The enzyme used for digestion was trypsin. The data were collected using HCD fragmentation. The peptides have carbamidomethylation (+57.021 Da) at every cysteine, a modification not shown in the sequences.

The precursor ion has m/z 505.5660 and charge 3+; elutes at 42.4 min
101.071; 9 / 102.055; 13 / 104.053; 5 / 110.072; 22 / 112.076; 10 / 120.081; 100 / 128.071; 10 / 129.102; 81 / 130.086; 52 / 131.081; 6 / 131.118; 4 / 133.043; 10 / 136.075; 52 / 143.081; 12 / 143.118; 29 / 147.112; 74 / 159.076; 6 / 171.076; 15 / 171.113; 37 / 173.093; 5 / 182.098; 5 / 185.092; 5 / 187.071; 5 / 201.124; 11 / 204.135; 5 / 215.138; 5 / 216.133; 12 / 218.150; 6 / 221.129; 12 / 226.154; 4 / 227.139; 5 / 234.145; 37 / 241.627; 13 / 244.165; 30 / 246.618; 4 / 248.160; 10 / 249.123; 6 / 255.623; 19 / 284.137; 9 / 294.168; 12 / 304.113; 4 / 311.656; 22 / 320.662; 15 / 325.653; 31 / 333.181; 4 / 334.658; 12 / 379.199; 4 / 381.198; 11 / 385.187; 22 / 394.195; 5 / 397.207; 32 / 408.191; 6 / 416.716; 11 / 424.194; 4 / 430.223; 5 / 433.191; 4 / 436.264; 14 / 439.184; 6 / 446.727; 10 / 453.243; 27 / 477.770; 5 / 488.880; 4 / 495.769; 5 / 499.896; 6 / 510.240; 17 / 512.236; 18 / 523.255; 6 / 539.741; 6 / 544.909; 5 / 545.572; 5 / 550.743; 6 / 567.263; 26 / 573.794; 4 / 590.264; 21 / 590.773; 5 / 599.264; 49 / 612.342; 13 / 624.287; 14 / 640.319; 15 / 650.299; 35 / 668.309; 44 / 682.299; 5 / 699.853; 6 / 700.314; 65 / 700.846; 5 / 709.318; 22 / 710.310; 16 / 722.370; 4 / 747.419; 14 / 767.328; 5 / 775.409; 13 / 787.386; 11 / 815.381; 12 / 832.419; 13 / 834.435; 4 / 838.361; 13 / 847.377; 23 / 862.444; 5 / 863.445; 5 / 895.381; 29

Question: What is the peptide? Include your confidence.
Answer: RHSQ[Deamidated]GTFTSDYSK [confident, 99%]

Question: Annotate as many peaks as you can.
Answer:
147.112: y1
234.145: y2
397.207: y3
512.236: y4
599.264: y5
700.314: y6
847.377: y7
424.194: y7²⁺
294.168: b2
381.198: b3
510.240: b4
255.623: b4²⁺
567.263: b5
284.137: b5²⁺
668.309: b6
334.658: b6²⁺
815.381: b7
408.191: b7²⁺
129.102: y1-H2O
130.086: y1-NH3
216.133: y2-H2O
379.199: y3-H2O
682.299: y6-H2O
182.098: b3-H2O²⁺
246.618: b4-H2O²⁺
650.299: b6-H2O
325.653: b6-H2O²⁺
550.743: b10-H2O²⁺
640.319: a6
787.386: a7
499.896: prec-NH3³⁺
131.081: internal GT-CO
159.076: internal GT
187.071: internal Q[Deamidated]G
221.129: internal TF-CO
249.123: internal TF
304.113: internal TSD
110.072: immonium H
120.081: immonium F
136.075: immonium Y